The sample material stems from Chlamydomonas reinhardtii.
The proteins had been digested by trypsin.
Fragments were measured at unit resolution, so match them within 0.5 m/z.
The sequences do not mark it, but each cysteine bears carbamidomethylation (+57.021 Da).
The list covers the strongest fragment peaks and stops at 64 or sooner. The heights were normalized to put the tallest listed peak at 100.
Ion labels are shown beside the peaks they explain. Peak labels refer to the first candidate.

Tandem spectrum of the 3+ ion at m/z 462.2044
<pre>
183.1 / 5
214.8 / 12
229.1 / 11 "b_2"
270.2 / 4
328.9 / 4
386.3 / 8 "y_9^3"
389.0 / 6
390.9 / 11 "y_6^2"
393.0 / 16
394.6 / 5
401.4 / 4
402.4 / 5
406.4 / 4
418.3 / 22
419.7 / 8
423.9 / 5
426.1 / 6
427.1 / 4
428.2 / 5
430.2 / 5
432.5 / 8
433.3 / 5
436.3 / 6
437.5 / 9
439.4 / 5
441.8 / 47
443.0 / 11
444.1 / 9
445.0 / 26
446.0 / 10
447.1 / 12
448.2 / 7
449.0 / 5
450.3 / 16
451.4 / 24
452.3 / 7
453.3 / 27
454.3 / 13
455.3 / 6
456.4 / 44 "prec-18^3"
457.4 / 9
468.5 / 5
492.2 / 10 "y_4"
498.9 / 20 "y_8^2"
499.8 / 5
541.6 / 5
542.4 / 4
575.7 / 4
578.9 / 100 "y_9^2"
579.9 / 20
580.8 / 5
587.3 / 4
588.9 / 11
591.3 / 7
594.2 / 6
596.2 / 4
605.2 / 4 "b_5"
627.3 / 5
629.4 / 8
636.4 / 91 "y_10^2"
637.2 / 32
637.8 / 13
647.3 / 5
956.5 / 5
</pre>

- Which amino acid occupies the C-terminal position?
  Arginine, i.e. R.

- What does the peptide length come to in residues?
  The peptide is 11 residues long.

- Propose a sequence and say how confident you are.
  * IDCSECKPGYR - 0.99